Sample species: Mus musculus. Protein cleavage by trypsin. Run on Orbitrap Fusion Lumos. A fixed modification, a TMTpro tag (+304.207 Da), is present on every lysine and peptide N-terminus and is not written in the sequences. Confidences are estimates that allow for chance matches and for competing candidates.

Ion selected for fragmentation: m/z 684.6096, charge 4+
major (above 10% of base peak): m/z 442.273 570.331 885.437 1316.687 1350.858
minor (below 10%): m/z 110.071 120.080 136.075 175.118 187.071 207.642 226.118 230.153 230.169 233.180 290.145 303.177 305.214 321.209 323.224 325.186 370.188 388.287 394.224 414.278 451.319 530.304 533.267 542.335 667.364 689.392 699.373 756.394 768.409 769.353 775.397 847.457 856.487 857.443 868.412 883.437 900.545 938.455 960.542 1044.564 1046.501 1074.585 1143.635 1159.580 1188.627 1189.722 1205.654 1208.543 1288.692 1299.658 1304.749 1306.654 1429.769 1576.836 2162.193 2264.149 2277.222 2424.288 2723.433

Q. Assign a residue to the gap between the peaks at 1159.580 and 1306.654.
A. For a gap of 147.074, the match is phenylalanine (F), with residue mass 147.068.

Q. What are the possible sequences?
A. RQEELNNQLFLYDTHQNLR
Match confidence: 99%

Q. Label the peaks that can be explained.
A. 175.118 = y1; 530.304 = y4; 667.364 = y5; 768.409 = y6; 883.437 = y7; 1046.501 = y8; 1159.580 = y9; 1306.654 = y10; 847.457 = b4; 960.542 = b5; 1074.585 = b6; 1188.627 = b7; 1316.687 = b8; 1429.769 = b9; 1576.836 = b10; 1299.658 = b8-NH3; 1288.692 = a8; 110.071 = imm. H; 120.080 = imm. F; 136.075 = imm. Y; 305.214 = tag ion

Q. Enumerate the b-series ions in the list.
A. b4, b5, b6, b7, b8, b9 and b10.